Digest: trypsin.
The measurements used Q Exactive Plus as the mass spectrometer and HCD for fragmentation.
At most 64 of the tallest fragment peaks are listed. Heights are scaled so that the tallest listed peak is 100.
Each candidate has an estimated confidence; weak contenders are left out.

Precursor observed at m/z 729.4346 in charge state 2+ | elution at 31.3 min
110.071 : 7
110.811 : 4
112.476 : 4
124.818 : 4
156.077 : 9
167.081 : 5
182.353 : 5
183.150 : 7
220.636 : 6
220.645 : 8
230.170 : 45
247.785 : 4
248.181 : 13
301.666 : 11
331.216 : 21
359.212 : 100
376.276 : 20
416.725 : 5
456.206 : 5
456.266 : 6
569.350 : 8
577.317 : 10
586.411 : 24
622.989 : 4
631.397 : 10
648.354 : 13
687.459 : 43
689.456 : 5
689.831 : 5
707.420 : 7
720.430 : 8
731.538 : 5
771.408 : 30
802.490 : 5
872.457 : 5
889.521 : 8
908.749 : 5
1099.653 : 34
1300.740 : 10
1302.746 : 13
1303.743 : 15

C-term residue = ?
K, lysine.

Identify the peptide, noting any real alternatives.
(tmt)-EPISDTPLK(tmt) (99%)

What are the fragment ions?
359.21 b1
230.17 tag ion
687.46 y4
1099.65 y8
771.41 b5
586.41 y3
331.22 a1
376.28 y1
569.35 b3
720.43 p-18^2
889.52 y6
456.27 b2
872.46 b6
802.49 y5

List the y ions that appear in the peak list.
y1, y3, y4, y5, y6 and y8.

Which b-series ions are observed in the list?
b1, b2, b3, b5 and b6.

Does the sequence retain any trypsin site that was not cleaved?
None.